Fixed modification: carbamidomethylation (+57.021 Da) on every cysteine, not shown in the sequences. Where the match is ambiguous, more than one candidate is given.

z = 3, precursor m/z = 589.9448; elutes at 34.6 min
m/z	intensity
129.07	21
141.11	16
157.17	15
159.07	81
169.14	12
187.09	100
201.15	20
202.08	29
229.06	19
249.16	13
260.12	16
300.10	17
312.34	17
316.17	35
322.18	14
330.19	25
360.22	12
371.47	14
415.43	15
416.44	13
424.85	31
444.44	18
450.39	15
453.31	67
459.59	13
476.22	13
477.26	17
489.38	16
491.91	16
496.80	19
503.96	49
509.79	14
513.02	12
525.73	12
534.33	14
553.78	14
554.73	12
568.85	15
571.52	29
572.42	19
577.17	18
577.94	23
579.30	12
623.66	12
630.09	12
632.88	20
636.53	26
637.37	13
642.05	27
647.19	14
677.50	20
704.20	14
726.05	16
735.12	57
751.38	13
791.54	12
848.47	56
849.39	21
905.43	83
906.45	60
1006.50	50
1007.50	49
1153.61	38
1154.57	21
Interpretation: DAIDAEFTGPDGEKFR [very high]
Formula: C77H114N20O28
Mass error: +0.8 ppm
Intensity explained: 58%
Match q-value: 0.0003
Measured neutral mass: 1766.813 Da
Order taken from the database: D1-A2, D11-G12, F15-R16
Annotated peaks:
187.09,b(2)
905.43,y(8)
159.07,a(2)
453.31,y(8)++
906.45,y(8) iso1
735.12,y(13)++
848.47,y(7)
1006.50,y(9)
503.96,y(9)++
1153.61,y(10)
424.85,y(7)++
642.05,y(11)++
849.39,y(7) iso1
1154.57,y(10) iso1
677.50,y(12)++
577.17,y(10)++
444.44,y(8)-H2O++
300.10,b(3)
726.05,y(13)-H2O++
450.39,y(3)
157.17,y(1)-H2O
322.18,y(2)
751.38,y(6)
169.14,b(2)-H2O
791.54,y(14)++
579.30,y(4)

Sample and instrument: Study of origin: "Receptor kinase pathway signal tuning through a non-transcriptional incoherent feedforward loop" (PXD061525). The sample was prepared from Arabidopsis thaliana. Peptides were generated by digestion with trypsin. For these measurements the instrument was Orbitrap Fusion. Fragments were measured at unit resolution, so match them within 0.5 m/z.